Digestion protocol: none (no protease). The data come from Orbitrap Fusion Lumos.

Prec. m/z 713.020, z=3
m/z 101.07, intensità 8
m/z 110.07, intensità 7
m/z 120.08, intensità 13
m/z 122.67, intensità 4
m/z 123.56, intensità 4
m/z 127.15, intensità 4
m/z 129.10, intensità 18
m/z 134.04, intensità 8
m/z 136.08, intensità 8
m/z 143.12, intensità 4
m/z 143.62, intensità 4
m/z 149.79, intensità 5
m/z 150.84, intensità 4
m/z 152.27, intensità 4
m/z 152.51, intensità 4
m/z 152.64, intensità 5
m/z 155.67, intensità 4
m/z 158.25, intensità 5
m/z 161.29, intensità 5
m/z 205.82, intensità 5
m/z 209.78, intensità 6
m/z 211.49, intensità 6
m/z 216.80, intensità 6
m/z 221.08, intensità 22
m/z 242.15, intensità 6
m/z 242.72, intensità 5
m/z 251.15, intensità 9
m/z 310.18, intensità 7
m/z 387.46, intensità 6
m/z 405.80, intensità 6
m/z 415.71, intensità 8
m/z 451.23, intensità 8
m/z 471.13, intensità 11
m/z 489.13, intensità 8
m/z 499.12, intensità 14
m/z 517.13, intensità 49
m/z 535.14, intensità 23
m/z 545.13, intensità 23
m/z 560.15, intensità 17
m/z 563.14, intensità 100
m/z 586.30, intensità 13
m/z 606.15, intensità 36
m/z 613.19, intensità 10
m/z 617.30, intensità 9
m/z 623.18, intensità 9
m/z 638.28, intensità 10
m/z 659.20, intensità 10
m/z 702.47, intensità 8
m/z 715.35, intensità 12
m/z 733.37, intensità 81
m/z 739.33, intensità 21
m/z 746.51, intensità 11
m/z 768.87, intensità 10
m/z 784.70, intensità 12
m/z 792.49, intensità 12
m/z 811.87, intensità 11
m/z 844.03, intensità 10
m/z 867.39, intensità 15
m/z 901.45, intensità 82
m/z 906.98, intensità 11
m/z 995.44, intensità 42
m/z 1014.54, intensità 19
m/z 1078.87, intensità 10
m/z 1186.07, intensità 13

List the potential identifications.
LHSTFFPALQGAQTKMSASD - confident, 99%

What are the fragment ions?
y1 134.04 | y2 221.08 | y6 638.28 | y7 739.33 | y8 867.39 | y10 995.44 | b2 251.15 | b5 586.30 | b6 733.37 | b7^2+ 415.71 | b8 901.45 | b8^2+ 451.23 | b9 1014.54 | b6-H2O 715.35 | Imm-Q 101.07 | Imm-H 110.07 | Imm-F 120.08

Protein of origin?
Tryptophan--tRNA ligase, cytoplasmic (WARS1, P23381, Homo sapiens), residues 335 to 354.

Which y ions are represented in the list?
y1, y2, y6, y7, y8 and y10.

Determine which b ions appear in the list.
b2, b5, b6, b7, b8 and b9.